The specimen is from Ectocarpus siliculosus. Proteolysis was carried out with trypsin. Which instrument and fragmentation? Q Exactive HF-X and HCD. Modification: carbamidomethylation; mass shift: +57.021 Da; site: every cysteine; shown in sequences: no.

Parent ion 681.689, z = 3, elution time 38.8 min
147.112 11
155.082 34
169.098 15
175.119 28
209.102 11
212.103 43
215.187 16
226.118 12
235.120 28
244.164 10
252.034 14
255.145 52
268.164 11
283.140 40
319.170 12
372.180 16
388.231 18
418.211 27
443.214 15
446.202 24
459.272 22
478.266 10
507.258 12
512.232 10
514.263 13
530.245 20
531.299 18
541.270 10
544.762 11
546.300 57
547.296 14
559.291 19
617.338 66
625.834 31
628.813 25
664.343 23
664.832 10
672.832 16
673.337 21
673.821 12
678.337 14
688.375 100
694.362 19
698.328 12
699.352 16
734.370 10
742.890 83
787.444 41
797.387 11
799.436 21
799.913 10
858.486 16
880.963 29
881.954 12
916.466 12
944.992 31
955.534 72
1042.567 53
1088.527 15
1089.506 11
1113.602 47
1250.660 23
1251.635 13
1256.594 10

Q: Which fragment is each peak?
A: y1 = 175.119, y4 = 388.231, y5 = 459.272, y6 = 546.300, y7 = 617.338, y8 = 688.375, y9 = 787.444, y10 = 858.486, y11 = 955.534, y11++ = 478.266, y12 = 1042.567, y13 = 1113.602, y14 = 1250.660, y14++ = 625.834, y15++ = 694.362, y16++ = 742.890, y17++ = 799.436, y18++ = 880.963, y20++ = 944.992, b2 = 155.082, b3 = 212.103, b4 = 283.140, b5 = 446.202, b6 = 559.291, b11 = 1088.527, b11++ = 544.762, b13++ = 628.813, y16-NH3++ = 734.370, a4 = 255.145, a5 = 418.211, int PA = 169.098, int HA = 209.102, int PGA = 226.118, int PH = 235.120, int PAV = 268.164, int PHH = 372.180, int PHHA = 443.214, int PHHAS = 530.245

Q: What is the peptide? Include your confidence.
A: GPGAYIPHHASPAVAASAAAAR (prob. 0.99)

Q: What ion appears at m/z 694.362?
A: The m/z 694.362 peak is y15++, meaning the last 15 residues (HHASPAVAASAAAAR), charge 2+.

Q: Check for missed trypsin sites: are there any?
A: Missed cleavages: none.